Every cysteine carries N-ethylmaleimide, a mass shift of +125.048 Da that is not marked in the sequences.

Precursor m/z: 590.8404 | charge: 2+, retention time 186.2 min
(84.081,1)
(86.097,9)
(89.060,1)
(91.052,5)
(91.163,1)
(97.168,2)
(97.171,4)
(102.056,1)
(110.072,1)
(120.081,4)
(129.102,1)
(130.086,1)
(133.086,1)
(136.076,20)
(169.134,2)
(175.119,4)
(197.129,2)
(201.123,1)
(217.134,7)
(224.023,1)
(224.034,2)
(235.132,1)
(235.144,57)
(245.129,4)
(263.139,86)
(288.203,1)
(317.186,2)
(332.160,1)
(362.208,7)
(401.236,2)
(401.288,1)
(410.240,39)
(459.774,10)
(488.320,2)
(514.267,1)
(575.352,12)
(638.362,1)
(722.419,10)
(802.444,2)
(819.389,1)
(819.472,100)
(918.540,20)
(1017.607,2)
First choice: YVVPFSSILR (near certain, 99%)
Theoretical neutral mass: 1179.6652 Da
Share of listed intensity explained: 92%
Bond coverage: 9 of 9
Source protein: E3 ubiquitin-protein ligase hyd (hyd, P51592)
Order not shown by the fragments: none
Peaks accounted for: 86.10: Imm-L/I, 120.08: Imm-F, 136.08: Imm-Y, 169.13: int. VP-CO, 175.12: y1, 197.13: int. VP, 201.12: int. SI, 235.14: a2, 245.13: b2-H2O, 263.14: b2, 288.20: y2, 332.16: int. PFS, 362.21: b3, 401.24: y7-H2O++, 401.29: y3, 410.24: y7++, 459.77: y8++, 488.32: y4, 575.35: y5, 722.42: y6, 802.44: y7-NH3, 819.47: y7, 918.54: y8, 1017.61: y9

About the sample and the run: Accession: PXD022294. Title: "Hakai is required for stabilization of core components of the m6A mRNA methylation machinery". Derived from Drosophila melanogaster. Experimental condition: strain: S2R+; material: cells; genotype: control knockdown (lacZ dsRNA). Digested with trypsin. Instrument = Q Exactive Plus; fragmentation = HCD.